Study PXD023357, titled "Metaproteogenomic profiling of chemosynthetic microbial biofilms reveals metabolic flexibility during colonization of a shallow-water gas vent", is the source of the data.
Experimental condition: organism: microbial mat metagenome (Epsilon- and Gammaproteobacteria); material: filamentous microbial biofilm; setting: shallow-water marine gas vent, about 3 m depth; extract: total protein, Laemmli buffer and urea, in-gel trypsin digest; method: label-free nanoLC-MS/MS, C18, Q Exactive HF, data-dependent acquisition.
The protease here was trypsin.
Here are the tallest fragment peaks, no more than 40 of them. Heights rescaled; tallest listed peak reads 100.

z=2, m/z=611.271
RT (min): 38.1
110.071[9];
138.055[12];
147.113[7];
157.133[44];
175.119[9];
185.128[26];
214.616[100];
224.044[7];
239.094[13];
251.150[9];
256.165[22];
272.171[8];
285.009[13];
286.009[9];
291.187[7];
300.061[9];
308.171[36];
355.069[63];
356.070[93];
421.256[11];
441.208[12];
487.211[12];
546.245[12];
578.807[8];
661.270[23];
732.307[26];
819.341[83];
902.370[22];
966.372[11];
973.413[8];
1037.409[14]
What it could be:
- ALAM(ox)SADC(cam)NPR	99%
Chemical formula: C47H80N16O18S2
Share of listed intensity explained: 39%
Backbone bonds with an ion: 8 of 10
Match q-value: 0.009
Residues the ladder does not order: A1-L2, C8-N9
Assigned peaks: 157.133 = a_2; 175.119 = y_1; 185.128 = b_2; 256.165 = b_3; 272.171 = y_2; 546.245 = y_4; 661.270 = y_5; 732.307 = y_6; 819.341 = y_7; 966.372 = y_8; 973.413 = y_9-CH4SO; 1037.409 = y_9